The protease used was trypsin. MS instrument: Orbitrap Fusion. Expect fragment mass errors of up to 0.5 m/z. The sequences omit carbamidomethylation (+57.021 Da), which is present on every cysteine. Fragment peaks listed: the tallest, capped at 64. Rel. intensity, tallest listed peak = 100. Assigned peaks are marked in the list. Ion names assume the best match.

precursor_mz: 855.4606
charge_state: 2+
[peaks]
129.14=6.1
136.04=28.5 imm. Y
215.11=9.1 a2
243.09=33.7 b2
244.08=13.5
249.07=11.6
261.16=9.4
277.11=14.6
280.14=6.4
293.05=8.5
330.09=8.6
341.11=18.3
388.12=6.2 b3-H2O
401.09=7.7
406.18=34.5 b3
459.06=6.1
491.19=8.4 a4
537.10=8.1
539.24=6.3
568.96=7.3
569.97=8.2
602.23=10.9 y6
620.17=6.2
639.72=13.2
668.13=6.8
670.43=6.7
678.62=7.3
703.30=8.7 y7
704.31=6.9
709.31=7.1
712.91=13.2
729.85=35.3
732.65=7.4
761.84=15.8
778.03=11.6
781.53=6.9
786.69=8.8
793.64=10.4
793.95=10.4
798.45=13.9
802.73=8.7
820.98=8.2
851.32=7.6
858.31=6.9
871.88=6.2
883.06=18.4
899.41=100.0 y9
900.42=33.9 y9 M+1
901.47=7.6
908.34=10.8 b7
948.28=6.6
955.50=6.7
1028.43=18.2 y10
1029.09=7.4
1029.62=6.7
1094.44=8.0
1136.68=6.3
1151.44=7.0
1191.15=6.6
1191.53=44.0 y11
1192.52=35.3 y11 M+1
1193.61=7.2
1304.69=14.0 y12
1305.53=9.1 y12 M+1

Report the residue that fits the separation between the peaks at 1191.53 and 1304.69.
Between the peaks lies a gap of 113.16, matching leucine or isoleucine (L/I), for which the residue mass is 113.08.

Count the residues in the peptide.
A total of 15 residues.

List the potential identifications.
LEYIYEPVTGLSVAR [very high]

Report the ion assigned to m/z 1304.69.
Identity of m/z 1304.69: y12 - the last 12 residues (IYEPVTGLSVAR), charge 1+.

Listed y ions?
y6, y7, y9, y10, y11 and y12.